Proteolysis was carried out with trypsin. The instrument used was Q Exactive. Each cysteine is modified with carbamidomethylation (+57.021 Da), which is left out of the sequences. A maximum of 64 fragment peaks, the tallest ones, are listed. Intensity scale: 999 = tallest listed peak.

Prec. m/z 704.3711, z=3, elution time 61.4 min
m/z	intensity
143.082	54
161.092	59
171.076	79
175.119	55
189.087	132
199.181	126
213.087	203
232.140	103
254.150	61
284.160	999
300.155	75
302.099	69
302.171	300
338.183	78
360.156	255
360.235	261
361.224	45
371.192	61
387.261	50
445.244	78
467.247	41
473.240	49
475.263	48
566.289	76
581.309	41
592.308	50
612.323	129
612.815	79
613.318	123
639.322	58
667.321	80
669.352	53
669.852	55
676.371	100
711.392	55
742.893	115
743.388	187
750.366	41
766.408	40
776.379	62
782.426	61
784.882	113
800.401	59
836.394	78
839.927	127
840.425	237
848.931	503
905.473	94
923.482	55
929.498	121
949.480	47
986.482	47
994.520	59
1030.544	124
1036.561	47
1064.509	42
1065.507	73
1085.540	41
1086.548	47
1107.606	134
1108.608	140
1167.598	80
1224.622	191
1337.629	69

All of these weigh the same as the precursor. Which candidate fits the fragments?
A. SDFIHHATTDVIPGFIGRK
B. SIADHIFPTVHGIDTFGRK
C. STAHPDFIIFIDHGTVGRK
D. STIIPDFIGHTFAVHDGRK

The answer is D. Matches among the b and y ions: 3 for A, 3 for B, 3 for C and 17 for D.

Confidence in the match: 99%
Annotation:
- b3-H2O, 284.160
- y15++, 848.931
- b3, 302.171
- y3, 360.235
- internal PDF, 360.156
- y15-NH3++, 840.425
- internal PD, 213.087
- y11, 1224.622
- y13++ isotope, 743.388
- b2, 189.087
- y5, 612.323
- y15-H2O++, 839.927
- y9, 1030.544
- y8, 929.498
- y13++, 742.893
- y16++, 905.473
- y10, 1167.598
- internal PDFIGH, 667.321
- b2-H2O, 171.076
- y11++, 612.815
- y7, 782.426
- a2, 161.092
- y14++, 800.401
- y6, 711.392
- y12++ isotope, 669.852
- y12++, 669.352
- internal IPDF, 473.240
- y4, 475.263